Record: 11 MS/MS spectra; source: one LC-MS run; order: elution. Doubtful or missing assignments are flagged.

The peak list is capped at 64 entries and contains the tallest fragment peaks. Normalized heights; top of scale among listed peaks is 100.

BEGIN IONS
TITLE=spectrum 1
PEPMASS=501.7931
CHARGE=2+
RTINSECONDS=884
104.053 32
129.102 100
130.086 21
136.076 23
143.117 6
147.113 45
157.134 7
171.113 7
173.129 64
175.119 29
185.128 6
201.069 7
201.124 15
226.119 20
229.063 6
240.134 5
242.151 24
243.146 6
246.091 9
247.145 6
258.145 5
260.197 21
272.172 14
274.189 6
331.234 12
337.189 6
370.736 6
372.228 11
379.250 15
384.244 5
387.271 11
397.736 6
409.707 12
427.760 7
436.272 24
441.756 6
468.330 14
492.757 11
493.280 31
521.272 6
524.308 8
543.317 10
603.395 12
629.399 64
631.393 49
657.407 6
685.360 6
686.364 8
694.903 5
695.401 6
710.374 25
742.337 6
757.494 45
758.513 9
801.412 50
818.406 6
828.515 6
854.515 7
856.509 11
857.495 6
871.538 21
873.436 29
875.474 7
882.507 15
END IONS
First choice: MNKELIVR (confidence 0.90)
Modified residues: none
Explained intensity: 29%
Bond coverage: 6 of 7
Peaks accounted for: 104.053 = imm M, 175.119 = y1, 229.063 = b2-NH3, 246.091 = b2, 274.189 = y2, 370.736 = y6-NH3²⁺, 379.250 = y6²⁺, 387.271 = y3, 427.760 = y7-NH3²⁺, 436.272 = y7²⁺, 493.280 = p-NH3²⁺, 629.399 = y5, 757.494 = y6, 854.515 = y7-NH3, 871.538 = y7
Probable co-eluting peptide: SLGNSPDALK, charge 2, m/z 501.27; its peaks: 147.113 = y1, 201.124 = b2, 258.145 = b3, 260.197 = y2, 331.234 = y3, 543.317 = y5, 742.337 = b8, 801.412 = y8

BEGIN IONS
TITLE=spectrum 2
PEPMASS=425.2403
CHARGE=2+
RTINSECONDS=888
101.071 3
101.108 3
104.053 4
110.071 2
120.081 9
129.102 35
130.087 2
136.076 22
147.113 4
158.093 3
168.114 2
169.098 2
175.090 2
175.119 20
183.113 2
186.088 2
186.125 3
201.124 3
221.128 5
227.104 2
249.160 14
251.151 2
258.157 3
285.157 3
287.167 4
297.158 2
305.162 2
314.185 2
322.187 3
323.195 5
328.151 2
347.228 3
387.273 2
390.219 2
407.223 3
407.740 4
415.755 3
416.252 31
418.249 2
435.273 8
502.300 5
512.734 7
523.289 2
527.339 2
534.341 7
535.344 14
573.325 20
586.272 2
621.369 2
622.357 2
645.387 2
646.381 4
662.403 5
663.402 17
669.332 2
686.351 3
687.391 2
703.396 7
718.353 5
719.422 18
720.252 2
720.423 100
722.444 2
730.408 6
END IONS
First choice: no confident match
Part of the spectrum fits: KGQVLFR, charge 2, m/z 424.26; its peaks: 175.119 = y1, 186.125 = b2, 314.185 = b3, 322.187 = y2, 435.273 = y3, 534.341 = y4, 662.403 = y5, 719.422 = y6

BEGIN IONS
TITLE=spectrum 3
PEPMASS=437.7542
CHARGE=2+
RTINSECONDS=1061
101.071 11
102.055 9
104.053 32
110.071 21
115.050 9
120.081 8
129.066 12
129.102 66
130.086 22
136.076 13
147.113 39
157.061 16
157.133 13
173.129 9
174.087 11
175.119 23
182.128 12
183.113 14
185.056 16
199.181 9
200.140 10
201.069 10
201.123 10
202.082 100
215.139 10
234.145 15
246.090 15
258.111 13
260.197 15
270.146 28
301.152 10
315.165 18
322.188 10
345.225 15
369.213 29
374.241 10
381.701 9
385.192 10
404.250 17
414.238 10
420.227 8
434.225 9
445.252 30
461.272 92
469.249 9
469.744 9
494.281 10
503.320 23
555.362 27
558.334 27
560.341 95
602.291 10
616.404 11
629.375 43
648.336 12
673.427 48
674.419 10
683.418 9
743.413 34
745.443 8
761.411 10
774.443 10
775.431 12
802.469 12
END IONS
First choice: SNIVSNLK (confidence 0.98)
Modified residues: none
Explained intensity: 43%
Bond coverage: 6 of 7
Peaks accounted for: 129.102 = y1-H2O, 130.086 = y1-NH3, 147.113 = y1, 174.087 = a2, 185.056 = b2-NH3, 202.082 = b2, 260.197 = y2, 301.152 = internal VSN, 315.165 = b3, 374.241 = y3, 414.238 = b4, 461.272 = y4, 560.341 = y5, 673.427 = y6

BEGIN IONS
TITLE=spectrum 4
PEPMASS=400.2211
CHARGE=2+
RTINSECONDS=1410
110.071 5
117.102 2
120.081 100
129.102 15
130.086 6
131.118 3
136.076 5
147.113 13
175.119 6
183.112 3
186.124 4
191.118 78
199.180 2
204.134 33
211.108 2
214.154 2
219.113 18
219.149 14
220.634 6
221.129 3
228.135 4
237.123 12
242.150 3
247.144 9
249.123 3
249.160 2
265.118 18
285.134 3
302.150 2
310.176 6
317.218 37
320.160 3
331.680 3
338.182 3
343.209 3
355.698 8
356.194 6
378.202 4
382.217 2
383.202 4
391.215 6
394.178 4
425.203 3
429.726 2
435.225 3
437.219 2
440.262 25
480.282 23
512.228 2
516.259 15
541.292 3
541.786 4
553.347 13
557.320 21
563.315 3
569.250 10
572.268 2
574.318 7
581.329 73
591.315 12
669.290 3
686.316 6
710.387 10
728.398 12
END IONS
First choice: AFTYLGK (confidence 0.70) or AFTYIGK (confidence 0.25)
The I/L forms fit the peaks equally well.
Peaks accounted for (first sequence): 120.081 = imm F, 129.102 = y1-H2O, 130.086 = y1-NH3, 136.076 = imm Y, 147.113 = y1, 186.124 = y2-H2O, 191.118 = a2, 204.134 = y2, 219.113 = b2, 221.129 = internal FT-CO, 237.123 = internal TY-CO, 249.123 = internal FT, 265.118 = internal TY, 302.150 = b3-H2O, 317.218 = y3, 320.160 = b3, 355.698 = y6-H2O²⁺, 356.194 = y6-NH3²⁺, 378.202 = internal TYL, 391.215 = p-H2O²⁺, 435.225 = internal TYLG, 480.282 = y4, 563.315 = y5-H2O, 581.329 = y5, 710.387 = y6-H2O, 728.398 = y6

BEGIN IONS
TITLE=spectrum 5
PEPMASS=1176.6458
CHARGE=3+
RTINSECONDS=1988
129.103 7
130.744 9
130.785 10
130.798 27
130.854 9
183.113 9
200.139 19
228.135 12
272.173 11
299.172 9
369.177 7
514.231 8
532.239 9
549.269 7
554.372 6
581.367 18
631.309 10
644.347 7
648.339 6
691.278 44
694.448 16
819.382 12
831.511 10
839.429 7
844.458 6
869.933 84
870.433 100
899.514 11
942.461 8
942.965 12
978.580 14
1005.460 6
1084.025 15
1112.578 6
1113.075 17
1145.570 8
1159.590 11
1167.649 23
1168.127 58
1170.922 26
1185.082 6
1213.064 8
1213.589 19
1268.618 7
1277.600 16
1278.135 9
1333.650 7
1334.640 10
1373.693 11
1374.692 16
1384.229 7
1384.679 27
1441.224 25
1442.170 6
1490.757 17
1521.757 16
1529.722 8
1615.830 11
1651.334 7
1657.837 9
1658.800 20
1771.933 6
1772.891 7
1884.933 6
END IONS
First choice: unknown
Part of the spectrum fits: KPIEIIHFSTGNDAALMLQPR, charge 2, m/z 1176.13; its peaks: 272.173 = y2, 581.367 = b5, 694.448 = b6, 831.511 = b7, 899.514 = y8, 978.580 = b8, 1373.693 = y13

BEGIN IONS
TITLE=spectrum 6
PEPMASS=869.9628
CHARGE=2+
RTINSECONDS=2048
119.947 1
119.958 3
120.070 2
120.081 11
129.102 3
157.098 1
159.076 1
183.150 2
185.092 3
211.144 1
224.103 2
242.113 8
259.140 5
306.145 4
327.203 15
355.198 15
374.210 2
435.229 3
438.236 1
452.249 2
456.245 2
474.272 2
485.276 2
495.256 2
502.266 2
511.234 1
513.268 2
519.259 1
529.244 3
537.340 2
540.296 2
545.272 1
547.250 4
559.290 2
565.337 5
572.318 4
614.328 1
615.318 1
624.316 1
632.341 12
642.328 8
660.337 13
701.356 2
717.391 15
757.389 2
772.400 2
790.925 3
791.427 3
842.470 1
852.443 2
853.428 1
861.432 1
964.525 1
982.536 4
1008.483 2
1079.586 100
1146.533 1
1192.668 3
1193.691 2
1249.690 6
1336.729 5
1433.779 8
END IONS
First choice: no reliable match

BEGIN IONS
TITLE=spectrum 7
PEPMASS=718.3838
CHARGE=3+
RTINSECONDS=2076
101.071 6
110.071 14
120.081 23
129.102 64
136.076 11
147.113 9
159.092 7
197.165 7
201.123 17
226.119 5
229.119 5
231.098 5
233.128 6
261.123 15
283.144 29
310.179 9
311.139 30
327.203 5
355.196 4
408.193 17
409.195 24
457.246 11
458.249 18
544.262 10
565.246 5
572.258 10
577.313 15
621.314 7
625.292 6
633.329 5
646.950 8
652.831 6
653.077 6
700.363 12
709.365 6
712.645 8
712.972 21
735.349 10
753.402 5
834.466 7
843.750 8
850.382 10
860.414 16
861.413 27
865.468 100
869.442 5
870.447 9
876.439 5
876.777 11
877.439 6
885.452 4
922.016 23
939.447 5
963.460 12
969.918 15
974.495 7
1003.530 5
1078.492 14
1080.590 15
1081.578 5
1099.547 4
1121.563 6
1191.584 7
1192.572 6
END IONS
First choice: FYIPEEDRWITLKVSTR (confidence 0.50)
Peaks accounted for: 120.081 = imm F, 136.076 = imm Y, 159.092 = imm W, 283.144 = a2, 311.139 = b2, 577.313 = y14³⁺, 865.468 = y14²⁺, 922.016 = y15²⁺, 1003.530 = y16²⁺

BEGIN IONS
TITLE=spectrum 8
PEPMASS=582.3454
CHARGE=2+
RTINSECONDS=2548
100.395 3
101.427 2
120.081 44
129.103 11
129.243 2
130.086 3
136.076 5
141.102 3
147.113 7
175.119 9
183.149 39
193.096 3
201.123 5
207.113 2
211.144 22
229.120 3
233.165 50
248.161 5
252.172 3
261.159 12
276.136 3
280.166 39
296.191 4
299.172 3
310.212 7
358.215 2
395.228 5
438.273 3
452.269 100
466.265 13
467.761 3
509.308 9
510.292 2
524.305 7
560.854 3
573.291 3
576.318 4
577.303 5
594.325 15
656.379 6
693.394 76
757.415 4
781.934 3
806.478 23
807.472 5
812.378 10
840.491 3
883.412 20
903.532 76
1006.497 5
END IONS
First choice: none found

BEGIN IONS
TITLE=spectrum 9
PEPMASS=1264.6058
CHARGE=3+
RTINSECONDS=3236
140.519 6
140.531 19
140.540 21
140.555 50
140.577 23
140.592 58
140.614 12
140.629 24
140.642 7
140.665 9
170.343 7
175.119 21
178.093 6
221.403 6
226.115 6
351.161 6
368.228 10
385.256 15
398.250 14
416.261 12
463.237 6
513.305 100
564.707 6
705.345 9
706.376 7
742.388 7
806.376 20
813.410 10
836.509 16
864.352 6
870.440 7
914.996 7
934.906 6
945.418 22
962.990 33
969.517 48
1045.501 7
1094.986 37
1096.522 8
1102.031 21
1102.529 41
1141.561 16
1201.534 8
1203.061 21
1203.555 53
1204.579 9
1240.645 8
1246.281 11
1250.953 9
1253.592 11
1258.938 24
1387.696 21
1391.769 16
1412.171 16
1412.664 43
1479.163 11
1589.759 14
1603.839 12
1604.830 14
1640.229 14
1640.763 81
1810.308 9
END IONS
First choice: unknown

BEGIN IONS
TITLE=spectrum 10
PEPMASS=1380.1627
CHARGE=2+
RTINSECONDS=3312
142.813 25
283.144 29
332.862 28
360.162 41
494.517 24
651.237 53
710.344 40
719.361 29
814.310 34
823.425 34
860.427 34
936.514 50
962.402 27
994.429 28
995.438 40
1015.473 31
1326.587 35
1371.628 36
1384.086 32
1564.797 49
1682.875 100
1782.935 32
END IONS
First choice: QFYNDYFVPANAYMVIIGDVEYK (confidence 0.60)
Peaks accounted for: 651.237 = b5-NH3, 710.344 = y6, 814.310 = b6-NH3, 823.425 = y7, 936.514 = y8, 1371.628 = p-NH3²⁺, 1682.875 = y15

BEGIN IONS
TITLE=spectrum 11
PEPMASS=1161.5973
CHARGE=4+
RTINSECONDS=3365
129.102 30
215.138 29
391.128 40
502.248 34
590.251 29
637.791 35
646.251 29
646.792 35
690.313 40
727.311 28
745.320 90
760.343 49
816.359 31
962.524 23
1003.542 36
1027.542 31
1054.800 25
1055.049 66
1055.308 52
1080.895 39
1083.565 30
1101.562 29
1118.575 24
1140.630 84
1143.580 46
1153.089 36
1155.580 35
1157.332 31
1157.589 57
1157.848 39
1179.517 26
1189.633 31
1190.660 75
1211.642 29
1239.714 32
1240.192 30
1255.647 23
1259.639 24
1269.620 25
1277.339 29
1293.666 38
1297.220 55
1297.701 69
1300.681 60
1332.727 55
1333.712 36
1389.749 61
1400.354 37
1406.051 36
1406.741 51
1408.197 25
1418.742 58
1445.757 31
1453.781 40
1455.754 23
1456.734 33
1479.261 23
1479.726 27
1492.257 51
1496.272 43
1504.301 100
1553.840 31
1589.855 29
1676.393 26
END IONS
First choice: MGSDPASVAFDTLSSAVTQNADVVIIDTAGRLHNKVNLMNELTK (confidence 0.90)
Modified residues: none
Explained intensity: 37%
Bond coverage: 16 of 43
Peaks accounted for: 129.102 = y1-H2O, 391.128 = b4, 646.251 = b7, 727.311 = b8-H2O, 745.320 = b8, 816.359 = b9, 1027.542 = y18²⁺, 1140.630 = y20²⁺, 1157.332 = p-NH3⁴⁺, 1157.589 = p-NH3⁴⁺+i, 1157.848 = p-NH3⁴⁺+2i, 1179.517 = b12, 1239.714 = y22²⁺, 1297.220 = y23²⁺, 1332.727 = y24²⁺, 1389.749 = y25²⁺, 1453.781 = y26²⁺, 1456.734 = y41³⁺, 1504.301 = y27²⁺, 1553.840 = y13, 1676.393 = y31²⁺

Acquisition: The study's record names Cellulophaga lytica and Pseudosulfitobacter pseudonitzschiae. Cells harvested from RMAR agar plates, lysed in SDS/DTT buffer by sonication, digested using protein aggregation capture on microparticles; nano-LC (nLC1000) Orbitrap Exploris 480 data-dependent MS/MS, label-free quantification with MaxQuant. Experimental condition: material: cells from agar colonies; medium: RMAR agar (1.2% agar). Protease for the digest: trypsin. Fragmentation was carried out by HCD, with Orbitrap Exploris 480 as the instrument.